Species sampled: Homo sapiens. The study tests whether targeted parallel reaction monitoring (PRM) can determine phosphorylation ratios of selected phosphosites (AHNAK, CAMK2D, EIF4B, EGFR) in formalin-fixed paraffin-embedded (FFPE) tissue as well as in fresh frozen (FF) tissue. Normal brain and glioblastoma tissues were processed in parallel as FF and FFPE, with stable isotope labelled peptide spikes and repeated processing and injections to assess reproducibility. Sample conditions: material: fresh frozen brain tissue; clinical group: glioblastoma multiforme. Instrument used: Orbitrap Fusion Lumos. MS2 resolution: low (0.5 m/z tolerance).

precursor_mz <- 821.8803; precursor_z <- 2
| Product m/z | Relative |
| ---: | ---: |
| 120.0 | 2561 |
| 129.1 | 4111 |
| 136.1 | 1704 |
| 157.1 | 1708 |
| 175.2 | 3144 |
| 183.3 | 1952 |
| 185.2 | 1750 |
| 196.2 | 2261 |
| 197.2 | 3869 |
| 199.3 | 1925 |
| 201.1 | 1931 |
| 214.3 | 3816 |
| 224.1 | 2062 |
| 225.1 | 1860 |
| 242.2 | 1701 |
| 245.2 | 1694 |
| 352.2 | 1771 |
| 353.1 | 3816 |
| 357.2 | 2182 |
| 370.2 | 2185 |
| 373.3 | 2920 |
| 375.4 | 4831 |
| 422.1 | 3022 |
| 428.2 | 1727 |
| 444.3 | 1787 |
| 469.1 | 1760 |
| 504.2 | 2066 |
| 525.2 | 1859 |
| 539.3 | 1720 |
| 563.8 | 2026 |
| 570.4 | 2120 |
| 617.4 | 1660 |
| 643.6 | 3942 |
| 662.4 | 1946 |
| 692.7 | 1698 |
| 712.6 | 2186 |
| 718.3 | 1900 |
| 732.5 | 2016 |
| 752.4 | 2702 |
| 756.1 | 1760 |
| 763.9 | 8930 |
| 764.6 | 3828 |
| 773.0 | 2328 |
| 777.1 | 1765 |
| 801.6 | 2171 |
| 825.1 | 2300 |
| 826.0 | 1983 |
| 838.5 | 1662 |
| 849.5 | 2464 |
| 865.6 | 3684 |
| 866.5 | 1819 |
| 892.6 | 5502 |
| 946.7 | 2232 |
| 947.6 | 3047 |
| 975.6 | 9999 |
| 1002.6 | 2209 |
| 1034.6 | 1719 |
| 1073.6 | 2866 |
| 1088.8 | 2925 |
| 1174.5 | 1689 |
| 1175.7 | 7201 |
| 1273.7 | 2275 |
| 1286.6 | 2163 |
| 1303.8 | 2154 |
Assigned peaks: y8-H3PO4 975.6; y10-H3PO4 1175.7; y7 892.6; y3 375.4; a2 214.3; y1 175.2; y8 1073.6; prec-H3PO4++ 773.0; y10 1273.7; b3 370.2; y11-H3PO4 1303.8; b5 570.4; y6 732.5; b3-H2O 352.2; y1-H2O 157.1; b2 242.2; y5 617.4
Proposed peptide: QLQSLT[Phospho]C[Carbamidomethyl]DLESLR
Est. probability: 98%
Elemental formula: C64H112N19O27PS
Calculated monoisotopic mass: 1641.7433 Da
Precursor error: +1.6 ppm
Share of listed intensity explained: 33%
Backbone bonds with an ion: 8 of 12
Protein match: Glial fibrillary acidic protein (GFAP, P14136)
Protein's organism: Homo sapiens
Residues the ladder does not order: Q1-L2, S4-L5, L9-E10, S11-L12